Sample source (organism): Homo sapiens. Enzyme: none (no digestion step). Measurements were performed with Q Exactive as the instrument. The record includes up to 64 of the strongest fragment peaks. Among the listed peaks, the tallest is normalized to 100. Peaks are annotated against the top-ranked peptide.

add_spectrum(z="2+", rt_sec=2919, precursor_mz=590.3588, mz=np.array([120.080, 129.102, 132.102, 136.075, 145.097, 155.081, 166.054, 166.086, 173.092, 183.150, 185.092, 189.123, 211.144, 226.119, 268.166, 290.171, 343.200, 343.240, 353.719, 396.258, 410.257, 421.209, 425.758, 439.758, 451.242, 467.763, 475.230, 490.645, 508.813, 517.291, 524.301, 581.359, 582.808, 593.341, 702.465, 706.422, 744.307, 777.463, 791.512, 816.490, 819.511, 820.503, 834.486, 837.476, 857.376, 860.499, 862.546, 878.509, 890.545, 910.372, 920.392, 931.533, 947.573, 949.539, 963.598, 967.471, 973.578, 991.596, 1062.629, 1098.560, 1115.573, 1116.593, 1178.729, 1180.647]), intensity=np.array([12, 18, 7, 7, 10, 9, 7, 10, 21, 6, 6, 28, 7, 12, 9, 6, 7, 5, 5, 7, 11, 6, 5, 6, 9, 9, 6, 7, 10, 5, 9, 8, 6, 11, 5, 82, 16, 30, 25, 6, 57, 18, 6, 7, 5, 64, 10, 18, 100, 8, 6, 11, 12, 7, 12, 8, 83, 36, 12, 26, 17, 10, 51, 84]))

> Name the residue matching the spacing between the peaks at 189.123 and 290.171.
Delta = 101.048; match: threonine (T) (residue mass 101.048).

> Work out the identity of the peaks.
y(2) +AV = 189.123 | y(3) +T = 290.171 | b(2) +LP = 211.144 | b(5) +REP = 593.341 | b(6) +L = 706.422 | b(6)++ = 353.719 | b(7) +I = 819.511 | b(7)++ = 410.257 | b(8) +A = 890.545 | b(9) +T = 991.596 | b(10) +A = 1062.629 | y(4)-H2O = 343.200 | b(9)-H2O = 973.578 | a(2) = 183.150 | a(7) = 791.512 | a(8) = 862.546 | a(9) = 963.598 | parent-H2O++ = 581.359 | int AT-CO = 145.097 | int AT-H2O = 155.081 | int AT = 173.092

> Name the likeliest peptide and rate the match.
* LPREPLIATAV, 99%